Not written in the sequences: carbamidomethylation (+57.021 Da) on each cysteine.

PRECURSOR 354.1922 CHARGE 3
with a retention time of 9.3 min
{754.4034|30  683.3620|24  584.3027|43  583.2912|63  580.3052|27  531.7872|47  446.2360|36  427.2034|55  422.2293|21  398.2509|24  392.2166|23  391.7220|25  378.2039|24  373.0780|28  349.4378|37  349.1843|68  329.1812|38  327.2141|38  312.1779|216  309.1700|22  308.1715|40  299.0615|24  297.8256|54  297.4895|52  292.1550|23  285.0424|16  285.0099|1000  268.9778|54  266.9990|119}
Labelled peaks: 312.1779 is y2+; 427.2034 is y3+; 583.2912 is y5+; 292.1550 is y5++; 297.4895 is y8+++; 308.1715 is b3+; 297.8256 is y8+++ isotope
What it could be:
- AVHAVGVDHR (60%)
- none of these (40%)
Neutral mass: 1059.555 Da

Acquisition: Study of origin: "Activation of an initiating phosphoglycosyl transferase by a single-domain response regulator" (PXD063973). organism=Myxococcus xanthus DK 1622. Sample details: strain: DK1622 background; material: cells. Protein cleavage by trypsin. The instrument in this experiment was Orbitrap Exploris 480; ions were fragmented by HCD.